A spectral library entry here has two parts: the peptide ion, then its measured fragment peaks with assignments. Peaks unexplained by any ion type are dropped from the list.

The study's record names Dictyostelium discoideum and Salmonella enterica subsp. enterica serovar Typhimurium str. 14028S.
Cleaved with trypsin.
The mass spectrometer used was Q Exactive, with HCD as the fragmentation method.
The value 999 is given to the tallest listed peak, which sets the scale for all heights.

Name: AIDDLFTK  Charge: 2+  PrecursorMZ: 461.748
120.08 150 imm(F),
129.10 126 y(1)-H2O,
130.09 100 y(1)-NH3,
147.11 164 y(1),
157.13 999 a(2),
185.13 168 b(2),
201.12 37 int(ID-CO),
221.13 11 int(FT-CO),
229.12 31 int(ID),
230.15 44 y(2)-H2O,
231.06 29 int(DD),
233.16 56 int(LF-CO),
248.16 217 y(2),
249.12 27 int(FT),
261.16 100 int(LF),
344.14 204 int(IDD),
377.22 11 y(3)-H2O,
395.23 138 y(3),
491.21 49 int(DDLF),
508.31 131 y(4),
623.34 94 y(5),
720.35 36 y(6)-H2O,
738.36 551 y(6),
851.44 27 y(7)
Reliability: 0.99

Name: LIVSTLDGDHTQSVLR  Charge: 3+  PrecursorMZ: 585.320
110.07 62 imm(H),
159.11 31 int(VS-CO),
161.09 18 int(ST-CO),
169.10 18 int(VS-H2O),
175.12 145 y(1),
187.11 65 int(VS),
187.14 78 int(TL-CO),
189.09 27 int(ST),
199.18 999 a(2),
215.14 25 int(TL),
227.17 539 b(2),
271.17 18 y(2)-NH3,
288.20 70 y(2),
326.24 24 b(3),
330.16 17 int(TLD),
387.27 27 y(3),
411.73 20 y(7)-H2O²⁺,
412.23 17 y(7)-NH3²⁺,
417.19 15 int(STLD),
420.73 61 y(7)²⁺,
474.30 81 y(4),
497.75 51 y(9)-H2O²⁺,
506.76 170 y(9)²⁺,
555.26 47 y(10)-H2O²⁺,
564.27 202 y(10)²⁺,
602.36 108 y(5),
611.81 66 y(11)-H2O²⁺,
620.82 197 y(11)²⁺,
662.34 106 y(12)-H2O²⁺,
671.34 225 y(12)²⁺,
703.41 160 y(6),
705.85 104 y(13)-H2O²⁺,
714.86 306 y(13)²⁺,
755.39 109 y(14)-H2O²⁺,
755.88 68 y(14)-NH3²⁺,
764.39 379 y(14)²⁺,
840.47 220 y(7),
955.50 24 y(8),
1012.51 194 y(9),
1127.54 258 y(10)
Reliability: 0.99

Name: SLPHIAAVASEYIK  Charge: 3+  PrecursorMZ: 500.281
102.05 66 imm(E),
110.07 97 imm(H),
129.10 139 y(1)-H2O,
130.09 72 y(1)-NH3,
136.07 199 imm(Y),
147.11 178 y(1),
173.13 999 a(2),
183.11 26 b(2)-H2O,
201.12 155 b(2),
260.20 92 y(2),
270.11 36 int(ASE-H2O),
288.12 21 int(ASE),
380.15 98 int(SEY),
419.24 78 int(PHIA),
423.26 65 y(3),
451.18 75 int(ASEY),
490.27 139 int(PHIAA),
548.32 59 b(5),
552.30 39 y(4),
589.34 38 int(PHIAAV),
601.34 69 y(11)²⁺,
619.35 80 b(6),
639.33 236 y(5),
649.86 66 y(12)²⁺,
672.38 85 b(7)-H2O,
690.39 192 b(7),
710.37 270 y(6),
809.44 33 y(7),
880.47 38 y(8),
951.51 145 y(9),
1064.59 103 y(10)
Reliability: 0.99